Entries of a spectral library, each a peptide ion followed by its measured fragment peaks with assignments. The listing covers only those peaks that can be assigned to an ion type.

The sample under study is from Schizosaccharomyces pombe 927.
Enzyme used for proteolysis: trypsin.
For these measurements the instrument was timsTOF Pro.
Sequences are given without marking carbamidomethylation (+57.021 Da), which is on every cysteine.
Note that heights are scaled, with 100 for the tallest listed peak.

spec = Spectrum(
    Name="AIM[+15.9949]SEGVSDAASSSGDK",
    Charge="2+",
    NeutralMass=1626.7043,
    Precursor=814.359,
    ms2=[(268.1651, 6, "b3-CH4SO"), (314.1506, 7, "b3-H2O"), (319.1624, 7, "y3"), (332.1606, 12, "b3"), (406.1859, 15, "y4"), (493.2239, 10, "y5"), (530.2290, 34, "b5-H2O"), (548.2383, 9, "b5"), (580.2582, 30, "y6"), (605.2611, 24, "b6"), (651.3028, 16, "y7"), (704.3287, 15, "b7"), (713.7985, 24, "y15-NH3++"), (722.3318, 33, "y8"), (837.3597, 22, "y9"), (924.3920, 80, "y10"), (1080.4764, 100, "y12"), (1296.5634, 30, "y14"), (1443.5879, 48, "y15"), (1627.7225, 44, "parent")]
)
P(correct): 0.99